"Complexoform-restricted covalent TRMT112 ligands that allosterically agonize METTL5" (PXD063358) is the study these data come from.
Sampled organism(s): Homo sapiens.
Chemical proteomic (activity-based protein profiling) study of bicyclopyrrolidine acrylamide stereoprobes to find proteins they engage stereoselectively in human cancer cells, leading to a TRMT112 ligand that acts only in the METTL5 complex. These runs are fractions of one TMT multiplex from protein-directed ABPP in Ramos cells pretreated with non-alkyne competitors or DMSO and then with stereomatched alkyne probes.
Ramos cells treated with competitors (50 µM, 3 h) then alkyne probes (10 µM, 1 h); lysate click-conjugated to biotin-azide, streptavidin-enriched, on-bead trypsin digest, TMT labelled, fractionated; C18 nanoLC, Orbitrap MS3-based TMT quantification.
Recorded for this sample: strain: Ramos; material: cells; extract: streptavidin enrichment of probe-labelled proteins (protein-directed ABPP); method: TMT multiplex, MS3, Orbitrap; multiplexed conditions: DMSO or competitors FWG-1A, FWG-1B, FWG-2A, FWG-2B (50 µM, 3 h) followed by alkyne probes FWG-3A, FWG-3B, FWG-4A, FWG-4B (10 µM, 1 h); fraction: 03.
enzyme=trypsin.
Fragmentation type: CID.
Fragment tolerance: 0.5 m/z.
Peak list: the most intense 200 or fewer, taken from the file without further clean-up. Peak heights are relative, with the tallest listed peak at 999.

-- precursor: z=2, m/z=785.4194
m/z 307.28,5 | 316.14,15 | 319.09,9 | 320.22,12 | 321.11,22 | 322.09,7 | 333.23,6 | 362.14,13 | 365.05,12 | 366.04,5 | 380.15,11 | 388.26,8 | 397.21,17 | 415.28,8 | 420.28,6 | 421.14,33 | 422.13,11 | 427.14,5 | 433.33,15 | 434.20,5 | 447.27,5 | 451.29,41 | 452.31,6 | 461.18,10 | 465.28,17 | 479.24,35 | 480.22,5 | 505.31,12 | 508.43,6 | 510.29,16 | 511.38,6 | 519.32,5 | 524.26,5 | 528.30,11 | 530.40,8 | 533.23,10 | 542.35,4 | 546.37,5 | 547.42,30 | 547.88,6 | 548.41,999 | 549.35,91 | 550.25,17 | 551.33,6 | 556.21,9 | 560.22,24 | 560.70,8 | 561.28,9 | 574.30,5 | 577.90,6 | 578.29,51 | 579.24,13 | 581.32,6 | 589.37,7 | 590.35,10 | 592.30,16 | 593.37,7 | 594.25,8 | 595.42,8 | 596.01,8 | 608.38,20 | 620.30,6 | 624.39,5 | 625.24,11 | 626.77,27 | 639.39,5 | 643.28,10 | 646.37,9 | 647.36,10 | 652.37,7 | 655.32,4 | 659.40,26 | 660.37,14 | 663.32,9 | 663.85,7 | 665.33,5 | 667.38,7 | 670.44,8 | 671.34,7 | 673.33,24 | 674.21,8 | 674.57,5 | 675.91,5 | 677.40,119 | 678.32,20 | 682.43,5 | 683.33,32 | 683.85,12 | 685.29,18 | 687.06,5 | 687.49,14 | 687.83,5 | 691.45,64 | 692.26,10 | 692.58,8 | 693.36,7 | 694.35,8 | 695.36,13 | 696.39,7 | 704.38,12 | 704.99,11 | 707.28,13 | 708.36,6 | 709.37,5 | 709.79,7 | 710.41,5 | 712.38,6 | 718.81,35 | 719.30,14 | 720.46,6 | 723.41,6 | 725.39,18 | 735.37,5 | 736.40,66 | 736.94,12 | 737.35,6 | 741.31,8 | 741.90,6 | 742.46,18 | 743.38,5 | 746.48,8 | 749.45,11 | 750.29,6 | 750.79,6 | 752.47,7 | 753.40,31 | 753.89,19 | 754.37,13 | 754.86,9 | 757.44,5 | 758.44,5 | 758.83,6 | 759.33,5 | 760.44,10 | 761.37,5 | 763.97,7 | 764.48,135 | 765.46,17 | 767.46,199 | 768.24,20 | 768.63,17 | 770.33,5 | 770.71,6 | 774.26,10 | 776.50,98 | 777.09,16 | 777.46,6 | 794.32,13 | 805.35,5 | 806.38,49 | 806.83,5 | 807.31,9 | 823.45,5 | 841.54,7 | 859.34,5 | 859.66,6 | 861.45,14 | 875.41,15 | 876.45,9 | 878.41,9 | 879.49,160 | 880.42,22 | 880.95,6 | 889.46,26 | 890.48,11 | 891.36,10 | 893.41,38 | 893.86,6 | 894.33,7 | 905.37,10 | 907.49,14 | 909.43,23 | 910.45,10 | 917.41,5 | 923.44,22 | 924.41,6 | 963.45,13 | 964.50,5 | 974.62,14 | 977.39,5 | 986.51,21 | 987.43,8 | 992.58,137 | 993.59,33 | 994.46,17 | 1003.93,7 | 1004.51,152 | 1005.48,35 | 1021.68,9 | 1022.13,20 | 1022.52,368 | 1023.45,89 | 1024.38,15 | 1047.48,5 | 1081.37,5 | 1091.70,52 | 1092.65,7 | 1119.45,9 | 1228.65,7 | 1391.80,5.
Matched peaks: 548.41 = y2 | 677.40 = y3 | 764.48 = y4 | 879.49 = y5 | 992.58 = y6 | 1091.70 = y7 | 479.24 = b4 | 578.29 = b5 | 691.45 = b6 | 806.38 = b7 | 893.41 = b8 | 1022.52 = b9 | 659.40 = y3-H2O | 560.22 = b5-H2O | 673.33 = b6-H2O | 1004.51 = b9-H2O | 776.50 = parent-H2O++ | 480.22 = b4 M+1 | 549.35 = y2 M+1 | 579.24 = b5 M+1 | 660.37 = y3-H2O M+1 | 674.21 = b6-H2O M+1 | 678.32 = y3 M+1 | 692.26 = b6 M+1 | 765.46 = y4 M+1 | 880.42 = y5 M+1 | 993.59 = y6 M+1 | 1023.45 = b9 M+1 | 1092.65 = y7 M+1
Best hit: YSEVVLDSEPK[+304.2071] (confident)
Error: -1.0 ppm | Intensity explained: 59% | From protein: Signaling threshold-regulating transmembrane adapter 1 (SIT1, Q9Y3P8) | Residues: 148-158 | Species: Homo sapiens | Residues the ladder does not order: Y1-V4, P10-K11